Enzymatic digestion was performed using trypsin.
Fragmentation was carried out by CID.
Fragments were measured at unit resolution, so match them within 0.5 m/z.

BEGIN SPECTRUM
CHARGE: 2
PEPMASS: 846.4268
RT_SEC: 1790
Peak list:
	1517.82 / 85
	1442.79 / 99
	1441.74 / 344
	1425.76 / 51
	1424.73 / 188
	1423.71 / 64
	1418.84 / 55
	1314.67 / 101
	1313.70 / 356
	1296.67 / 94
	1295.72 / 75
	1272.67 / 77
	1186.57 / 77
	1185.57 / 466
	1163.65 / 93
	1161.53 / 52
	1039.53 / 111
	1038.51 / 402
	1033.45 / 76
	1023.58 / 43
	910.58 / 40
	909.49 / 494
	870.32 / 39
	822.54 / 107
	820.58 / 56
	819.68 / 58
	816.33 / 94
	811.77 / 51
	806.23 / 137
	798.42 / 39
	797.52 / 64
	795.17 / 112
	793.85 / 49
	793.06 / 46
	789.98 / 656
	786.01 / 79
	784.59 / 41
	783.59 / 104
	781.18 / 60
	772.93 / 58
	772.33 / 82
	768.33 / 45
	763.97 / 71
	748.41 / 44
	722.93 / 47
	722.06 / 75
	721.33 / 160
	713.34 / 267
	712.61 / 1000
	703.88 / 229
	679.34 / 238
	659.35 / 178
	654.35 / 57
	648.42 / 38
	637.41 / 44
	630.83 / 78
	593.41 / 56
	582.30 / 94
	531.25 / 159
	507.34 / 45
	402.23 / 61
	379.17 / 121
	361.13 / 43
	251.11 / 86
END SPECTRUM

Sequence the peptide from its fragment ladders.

In neutral form, the 2+ precursor at m/z 846.4268 has a mass of 1690.839 Da.

y fragments, read from the C-terminus, starting with one water and one proton (19.018):
y? 402.23: +383.21 = a gap (residues unknown)
y? 531.25: +129.02 = E
y? 659.35: +128.10 = K/Q
y? 822.54: +163.19 = Y
y? 909.49: +86.95 = S
y? 1038.51: +129.02 = E
y? 1185.57: +147.06 = F
y? 1313.70: +128.13 = K/Q
y? 1441.74: +128.04 = K/Q
Mass difference, last y ion to MH+: 250.11 = a gap that could be H + L/I, or S + Y

b fragments, read from the N-terminus, starting with one proton (1.007):
b2 251.11: +250.10 = a gap that could be H + L/I, or S + Y
b3 379.17: +128.06 = K/Q
b4 507.34: +128.17 = K/Q
b5 654.35: +147.01 = F
b7 870.32: +215.97 = a gap that could be D + T, or E + S
b8 1033.45: +163.13 = Y
b9 1161.53: +128.08 = K/Q
b? 1517.82: +356.29 = a gap (residues unknown)
From the end of the b ladder to the whole peptide (MH+, less water): 156.02 = R

Across the two ladders, b 1517.82 to the complement of y 402.23: 227.20 = a gap that could be A + R, or K/Q + V, or L/I + N

Sequence with mass gaps: [250.10](K/Q)(K/Q)FESY(K/Q)E[227.20]R.

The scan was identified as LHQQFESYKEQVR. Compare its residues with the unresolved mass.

250.10 = LH (calculated 250.143)
227.20 = QV (calculated 227.127)
Total: 1690.843 Da calculated, 1690.839 Da from the precursor.

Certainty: 99%
Identified fragments: y11-H2O++ at 712.61; y12++ at 789.98; y7+ at 909.49; y9+ at 1185.57; y8+ at 1038.51; y10+ at 1313.70; y11+ at 1441.74; y11-NH3+ at 1424.73; y5+ at 659.35; y11++ at 721.33; y4+ at 531.25; b3+ at 379.17; y8+ isotope at 1039.53; y6+ at 822.54; y10+ isotope at 1314.67; y11+ isotope at 1442.79; y10-NH3+ at 1296.67; b2+ at 251.11; b12+ at 1517.82; y9+ isotope at 1186.57; b10-H2O+ at 1272.67; b8+ at 1033.45; y10-H2O+ at 1295.72; y11-H2O+ at 1423.71; y3+ at 402.23; b5+ at 654.35; y9++ at 593.41; b9+ at 1161.53; y11-NH3+ isotope at 1425.76; b4+ at 507.34; b3-H2O+ at 361.13; y7+ isotope at 910.58; b7+ at 870.32; y10-H2O++ at 648.42